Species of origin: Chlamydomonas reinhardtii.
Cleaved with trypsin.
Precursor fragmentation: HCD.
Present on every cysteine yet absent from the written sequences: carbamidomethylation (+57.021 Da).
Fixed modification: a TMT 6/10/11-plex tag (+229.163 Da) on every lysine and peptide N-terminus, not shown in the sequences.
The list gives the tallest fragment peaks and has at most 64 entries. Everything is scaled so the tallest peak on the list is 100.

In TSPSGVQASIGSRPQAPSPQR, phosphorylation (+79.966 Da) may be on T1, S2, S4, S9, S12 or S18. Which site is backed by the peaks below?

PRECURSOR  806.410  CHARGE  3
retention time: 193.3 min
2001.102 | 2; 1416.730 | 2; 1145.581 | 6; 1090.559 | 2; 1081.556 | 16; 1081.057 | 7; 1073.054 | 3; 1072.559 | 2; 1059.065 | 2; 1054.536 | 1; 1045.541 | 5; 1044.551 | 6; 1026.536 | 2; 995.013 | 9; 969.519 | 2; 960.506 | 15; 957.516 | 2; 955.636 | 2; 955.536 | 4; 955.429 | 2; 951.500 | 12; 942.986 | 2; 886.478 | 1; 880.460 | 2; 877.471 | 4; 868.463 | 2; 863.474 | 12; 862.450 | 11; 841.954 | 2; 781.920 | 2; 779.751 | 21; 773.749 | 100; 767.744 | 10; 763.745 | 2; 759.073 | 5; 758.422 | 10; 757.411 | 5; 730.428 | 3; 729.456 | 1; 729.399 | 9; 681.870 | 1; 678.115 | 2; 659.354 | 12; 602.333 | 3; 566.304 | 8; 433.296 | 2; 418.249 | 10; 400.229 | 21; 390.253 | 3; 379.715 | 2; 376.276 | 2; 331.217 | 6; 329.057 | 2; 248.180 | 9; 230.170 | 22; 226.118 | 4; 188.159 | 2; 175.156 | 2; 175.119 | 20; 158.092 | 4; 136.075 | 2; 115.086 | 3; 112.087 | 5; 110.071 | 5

The modification resides on S18; written in full, TSPSGVQASIGSRPQAPS(+79.97)PQR. Localization to S18 is in line with b13++ at 729.399, b15++ at 841.954 and b16++ at 877.471; localization to S12 is not. Localization to S18 is in line with b13++ at 729.399, b16++ at 877.471 and b9 at 1044.551; localization to S9 is not. Placement on S18 fits b5 at 659.354, b13++ at 729.399 and b6 at 758.422; placement on S4 does not.

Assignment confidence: 99%
Fragment ions: y1 175.12, y3 400.23, b1 331.22, b2 418.25, b4 602.33, b5 659.35, b6 758.42, b7 886.48, b8 957.52, b9 1044.55, b13++ 729.40, b15++ 841.95, b16++ 877.47, y1-NH3 158.09, y5-H3PO4 566.30, y8-H3PO4 862.45, y13-H3PO4++ 681.87, y19-H3PO4++ 951.50, y20-H3PO4++ 995.01, b7-H2O 868.46, b9-H2O 1026.54, b18-H3PO4++ 960.51, b20-H3PO4++ 1073.05, a2 390.25, a6 730.43, parent-H3PO4+++ 773.75, int(PQ) 226.12, immonium R-NH3 112.09, tag ion 230.17